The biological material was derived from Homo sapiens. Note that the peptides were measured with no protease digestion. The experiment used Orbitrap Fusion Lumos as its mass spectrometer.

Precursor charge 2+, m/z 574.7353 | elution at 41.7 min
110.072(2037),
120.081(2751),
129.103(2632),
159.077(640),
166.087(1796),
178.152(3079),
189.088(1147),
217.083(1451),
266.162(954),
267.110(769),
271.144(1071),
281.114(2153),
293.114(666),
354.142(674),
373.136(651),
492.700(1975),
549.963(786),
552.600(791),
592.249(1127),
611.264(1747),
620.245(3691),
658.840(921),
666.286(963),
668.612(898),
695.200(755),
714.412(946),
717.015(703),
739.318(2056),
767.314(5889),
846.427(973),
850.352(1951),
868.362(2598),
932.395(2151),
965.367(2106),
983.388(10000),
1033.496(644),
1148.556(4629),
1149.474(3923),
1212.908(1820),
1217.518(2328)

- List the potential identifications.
  - SEHEHFTDF (confidence 99%)

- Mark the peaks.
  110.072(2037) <Imm-H>,
120.081(2751) <Imm-F>,
129.103(2632) <?>,
159.077(640) <?>,
166.087(1796) <y1>,
178.152(3079) <?>,
189.088(1147) <a2>,
217.083(1451) <b2>,
266.162(954) <?>,
267.110(769) <int. EH>,
271.144(1071) <?>,
281.114(2153) <y2>,
293.114(666) <?>,
354.142(674) <b3>,
373.136(651) <?>,
492.700(1975) <?>,
549.963(786) <?>,
552.600(791) <?>,
592.249(1127) <a5>,
611.264(1747) <?>,
620.245(3691) <b5>,
658.840(921) <?>,
666.286(963) <y5>,
668.612(898) <?>,
695.200(755) <?>,
714.412(946) <?>,
717.015(703) <?>,
739.318(2056) <a6>,
767.314(5889) <b6>,
846.427(973) <?>,
850.352(1951) <b7-H2O>,
868.362(2598) <b7>,
932.395(2151) <y7>,
965.367(2106) <?>,
983.388(10000) <b8>,
1033.496(644) <?>,
1148.556(4629) <?>,
1149.474(3923) <?>,
1212.908(1820) <?>,
1217.518(2328) <?>

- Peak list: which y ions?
  y1, y2, y5 and y7.

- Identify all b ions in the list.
  b2, b3, b5, b6, b7 and b8.